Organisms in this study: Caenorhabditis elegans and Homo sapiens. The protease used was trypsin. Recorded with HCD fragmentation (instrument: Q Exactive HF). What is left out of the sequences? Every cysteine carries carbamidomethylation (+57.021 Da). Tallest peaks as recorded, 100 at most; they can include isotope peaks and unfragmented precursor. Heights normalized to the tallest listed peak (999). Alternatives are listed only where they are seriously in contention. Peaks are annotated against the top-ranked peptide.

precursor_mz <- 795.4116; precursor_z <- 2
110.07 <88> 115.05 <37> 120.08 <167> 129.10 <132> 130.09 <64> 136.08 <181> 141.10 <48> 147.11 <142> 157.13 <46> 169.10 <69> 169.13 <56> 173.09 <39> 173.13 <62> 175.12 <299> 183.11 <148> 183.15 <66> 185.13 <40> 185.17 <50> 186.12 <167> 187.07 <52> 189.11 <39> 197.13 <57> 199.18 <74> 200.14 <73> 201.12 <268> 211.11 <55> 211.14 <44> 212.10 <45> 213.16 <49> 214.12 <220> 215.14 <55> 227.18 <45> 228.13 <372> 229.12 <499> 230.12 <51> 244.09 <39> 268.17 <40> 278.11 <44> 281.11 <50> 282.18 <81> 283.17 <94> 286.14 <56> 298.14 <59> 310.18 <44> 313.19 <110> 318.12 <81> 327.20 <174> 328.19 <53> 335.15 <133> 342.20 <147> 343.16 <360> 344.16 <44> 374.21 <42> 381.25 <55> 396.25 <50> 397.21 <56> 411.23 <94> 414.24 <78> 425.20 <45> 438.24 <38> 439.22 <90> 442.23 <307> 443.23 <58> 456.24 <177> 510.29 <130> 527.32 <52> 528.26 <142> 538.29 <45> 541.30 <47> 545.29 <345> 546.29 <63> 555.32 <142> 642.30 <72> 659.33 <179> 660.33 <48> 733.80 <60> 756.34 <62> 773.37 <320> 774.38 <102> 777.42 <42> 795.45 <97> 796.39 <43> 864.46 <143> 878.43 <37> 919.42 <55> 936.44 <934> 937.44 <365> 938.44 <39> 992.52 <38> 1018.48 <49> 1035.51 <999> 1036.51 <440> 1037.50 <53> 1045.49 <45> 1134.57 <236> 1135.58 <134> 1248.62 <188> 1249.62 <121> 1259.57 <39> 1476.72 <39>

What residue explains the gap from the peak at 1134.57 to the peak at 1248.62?
Taking the difference yields 114.05, in agreement with asparagine (N), residue mass 114.04.

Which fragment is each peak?
y_1 at 175.12 | y_2 at 335.15 | y_4 at 545.29 | y_5 at 659.33 | y_6 at 773.37 | y_7 at 936.44 | y_8 at 1035.51 | y_9 at 1134.57 | y_10 at 1248.62 | y_12 at 1476.72 | b_2 at 229.12 | b_3 at 342.20 | b_4 at 456.24 | b_5 at 555.32 | y_2-NH3 at 318.12 | y_4-NH3 at 528.26 | y_5-NH3 at 642.30 | y_6-NH3 at 756.34 | y_7-NH3 at 919.42 | y_8-NH3 at 1018.48 | b_2-H2O at 211.11 | b_4-H2O at 438.24 | b_4-NH3 at 439.22 | b_5-NH3 at 538.29 | a_2 at 201.12 | internal-PI-CO at 183.15 | internal-NV-CO at 186.12 | internal-LN-CO at 200.14 | internal-PI at 211.14 | internal-NP at 212.10 | internal-NV at 214.12 | internal-LN at 228.13 | internal-YN at 278.11 | internal-NVV at 313.19 | internal-LNV at 327.20 | internal-DLN at 343.16 | internal-DLNV at 442.23 | Y immonium at 136.08 | b_2 isotope at 230.12 | internal-DLN isotope at 344.16 | internal-DLNV isotope at 443.23 | y_4 isotope at 546.29 | y_5 isotope at 660.33 | y_6 isotope at 774.38 | y_7 isotope at 937.44 | y_7 2nd isotope at 938.44 | y_8 isotope at 1036.51 | y_9 isotope at 1135.58 | y_10 isotope at 1249.62

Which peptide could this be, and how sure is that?
IDLNVVYNNPICR (near certain)